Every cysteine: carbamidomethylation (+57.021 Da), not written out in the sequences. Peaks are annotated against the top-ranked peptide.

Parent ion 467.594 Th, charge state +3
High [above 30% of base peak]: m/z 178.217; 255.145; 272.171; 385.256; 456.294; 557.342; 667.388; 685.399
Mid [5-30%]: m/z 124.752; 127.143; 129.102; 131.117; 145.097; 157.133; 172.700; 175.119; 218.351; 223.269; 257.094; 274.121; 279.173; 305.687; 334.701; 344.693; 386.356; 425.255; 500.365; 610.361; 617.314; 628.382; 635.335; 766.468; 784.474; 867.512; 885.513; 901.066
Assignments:
175.12 → y1
255.15 → y2-NH3
272.17 → y2
274.12 → b2
279.17 → y5²⁺
305.69 → y6-H2O²⁺
385.26 → y3
456.29 → y4
557.34 → y5
610.36 → y6-H2O
617.31 → b4
628.38 → y6
635.34 → y11-H2O²⁺
667.39 → y7-H2O
685.40 → y7
766.47 → y8-H2O
784.47 → y8
867.51 → y9-H2O
885.51 → y9
Assignment: LCK[GG]TVGATALPR - 99%
Bonds covered: 10 of 11 | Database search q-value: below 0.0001 | Protein's organism: Homo sapiens | Order not fixed by the main ion series: L1-C2

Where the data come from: Species: Homo sapiens. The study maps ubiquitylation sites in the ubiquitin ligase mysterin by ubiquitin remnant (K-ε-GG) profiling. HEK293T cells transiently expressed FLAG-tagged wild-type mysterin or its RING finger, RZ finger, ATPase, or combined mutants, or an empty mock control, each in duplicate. Conditions of this sample: strain: HEK293T; material: cells; genotype: mysterin RING finger and ATPase mutant (H4014N/K2426A/K2775A) overexpression; extract: K-ε-GG ubiquitin remnant peptide enrichment. Proteins were subjected to digestion with trypsin. The mass spectrometer used was Orbitrap Fusion Lumos, with HCD as the fragmentation method.